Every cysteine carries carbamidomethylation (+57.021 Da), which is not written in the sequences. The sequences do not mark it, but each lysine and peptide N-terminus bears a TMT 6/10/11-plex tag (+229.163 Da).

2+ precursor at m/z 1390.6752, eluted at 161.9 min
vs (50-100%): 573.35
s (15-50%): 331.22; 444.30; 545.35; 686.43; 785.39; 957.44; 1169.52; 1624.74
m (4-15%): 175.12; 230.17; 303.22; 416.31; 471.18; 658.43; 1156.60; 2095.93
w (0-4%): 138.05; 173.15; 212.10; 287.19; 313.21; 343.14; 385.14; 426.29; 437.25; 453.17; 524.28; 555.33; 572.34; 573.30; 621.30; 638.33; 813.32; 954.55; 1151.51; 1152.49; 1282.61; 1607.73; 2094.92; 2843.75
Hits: {"TLEIPGNSDPNMIPDGDFNSYVR": "near certain"}
Molecular formula: C118[13C]4H187N30[15N]O41S; Monoisotopic mass: 2779.3326 Da; Share of listed intensity explained: 95%; Bond coverage: 14 of 22; Neutral mass: 2779.336 Da
Matched peaks:
573.35,b3
957.44,y8
686.43,b4
785.39,y6
1624.74,y14
331.22,b1
444.30,b2
545.35,a3
1169.52,y10
230.17,intact tag
658.43,a4
1156.60,b9
2095.93,y19 isotope
471.18,internal PGNSD
175.12,y1
303.22,a1
416.31,a2
2094.92,y19
1607.73,y14-NH3
426.29,b2-H2O
212.10,internal PN
524.28,y4
343.14,internal PNM
1152.49,y10-NH3
385.14,internal PDGD
555.33,b3-H2O
1282.61,y11
437.25,y3
954.55,b7
621.30,y5-NH3
638.33,y5
1151.51,y10-H2O

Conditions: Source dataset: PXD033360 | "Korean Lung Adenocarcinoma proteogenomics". In terms of species, the sample is from Homo sapiens. Sample details: material: lung tissue; clinical group: never-smoker lung adenocarcinoma without EGFR or ALK alteration; extract: tryptic peptides, high-pH reversed-phase fraction, global proteome; fraction: 5. Digestion enzyme: trypsin. Recorded with HCD fragmentation (instrument: Q Exactive).